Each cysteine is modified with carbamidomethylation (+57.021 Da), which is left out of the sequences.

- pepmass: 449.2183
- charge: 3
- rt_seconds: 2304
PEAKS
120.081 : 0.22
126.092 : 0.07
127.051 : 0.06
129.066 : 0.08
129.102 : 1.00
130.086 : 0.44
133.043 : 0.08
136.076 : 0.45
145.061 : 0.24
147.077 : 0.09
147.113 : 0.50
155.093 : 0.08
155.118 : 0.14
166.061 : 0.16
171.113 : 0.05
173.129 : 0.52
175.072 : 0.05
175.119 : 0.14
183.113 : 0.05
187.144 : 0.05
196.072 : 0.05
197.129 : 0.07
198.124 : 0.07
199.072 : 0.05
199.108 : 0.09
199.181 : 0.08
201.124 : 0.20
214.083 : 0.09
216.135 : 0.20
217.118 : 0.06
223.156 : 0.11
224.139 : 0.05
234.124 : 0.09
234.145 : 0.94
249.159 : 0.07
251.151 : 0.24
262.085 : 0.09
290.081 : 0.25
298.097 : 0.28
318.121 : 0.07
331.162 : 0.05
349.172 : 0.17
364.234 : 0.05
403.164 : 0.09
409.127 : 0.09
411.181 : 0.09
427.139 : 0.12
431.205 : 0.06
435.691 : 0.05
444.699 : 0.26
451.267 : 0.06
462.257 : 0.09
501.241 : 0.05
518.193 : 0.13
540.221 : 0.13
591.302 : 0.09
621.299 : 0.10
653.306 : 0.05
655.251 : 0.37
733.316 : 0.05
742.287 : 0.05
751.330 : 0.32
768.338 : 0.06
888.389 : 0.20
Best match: GSSLIHCELDSK
Est. probability: 0.99
Chemical formula: C55H92N16O21S; Precursor error: -1.0 ppm
Peak identities:
127.051	b(2)-H2O
129.102	y(1)-H2O
130.086	y(1)-NH3
133.043	imm. C(cam)
145.061	b(2)
147.113	y(1)
214.083	b(3)-H2O
216.135	y(2)-H2O
217.118	y(2)-NH3
234.145	y(2)
331.162	y(3)-H2O
349.172	y(3)
364.234	LIH internal
403.164	CEL internal
409.127	HCE-H2O internal
411.181	IHC internal
427.139	HCE internal
435.691	y(7)-H2O^2
444.699	y(7)^2
451.267	SLIH internal
462.257	y(4)
501.241	y(8)^2
518.193	CELD internal
540.221	IHCE internal
591.302	y(5)
733.316	y(6)-H2O
751.330	y(6)
888.389	y(7)

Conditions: Proteolytic enzyme: trypsin. MS2 spectra: HCD, acquired on Q Exactive.